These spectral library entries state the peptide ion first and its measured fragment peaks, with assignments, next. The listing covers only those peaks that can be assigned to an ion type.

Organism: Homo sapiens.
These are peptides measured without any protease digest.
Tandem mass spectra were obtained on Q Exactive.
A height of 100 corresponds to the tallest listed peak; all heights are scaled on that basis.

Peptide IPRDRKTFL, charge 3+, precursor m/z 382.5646
(132.102 7) [y(1)]
(254.161 2) [int(PR)]
(482.271 3) [b(4)]
(664.413 2) [y(5)]
(766.468 2) [b(6)]
(839.526 1) [a(7)]
(849.508 5) [b(7)-18]
(867.521 3) [b(7)]
(986.588 68) [a(8)]
(996.565 3) [b(8)-18]
(1014.583 35) [b(8)]
(1032.594 100) [y(8)]
(1145.681 47) [precursor]
Confidence in the match: secure, 98%

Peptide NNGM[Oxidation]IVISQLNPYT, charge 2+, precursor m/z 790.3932
(136.076 16) [Imm-Y]
(216.098 12) [int(SQ)]
(229.092 9) [b(2)]
(233.128 53) [int(PY-28)]
(261.123 56) [int(PY)]
(265.118 13) [y(2)-18]
(283.129 15) [y(2)]
(286.115 17) [b(3)]
(329.181 11) [int(ISQ)]
(362.171 50) [y(3)-18]
(380.181 100) [y(3)]
(433.150 28) [b(4)]
(443.224 18) [int(SQLN)]
(494.226 16) [y(4)]
(546.233 22) [b(5)]
(628.280 16) [b(6)-17]
(645.302 21) [b(6)]
(741.354 22) [b(7)-17]
(758.382 17) [b(7)]
(1200.604 14) [b(11)]
Confidence in the match: secure, 99%

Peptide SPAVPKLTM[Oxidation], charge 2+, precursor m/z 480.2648
(157.097 24) [a(2)]
(166.053 3) [y(1)]
(185.092 20) [b(2)]
(238.117 4) [b(3)-18]
(256.129 38) [b(3)]
(267.101 4) [y(2)]
(268.164 5) [int(PAV)]
(327.203 8) [a(4)]
(339.237 5) [int(PKL)]
(355.195 6) [b(4)]
(380.182 4) [y(3)]
(440.285 4) [int(PKLT)]
(541.330 7) [y(5)-64]
(587.318 6) [y(5)-18]
(605.331 100) [y(5)]
(704.402 22) [y(6)]
(775.437 35) [y(7)]
(872.485 26) [y(8)]
Confidence in the match: secure, 99%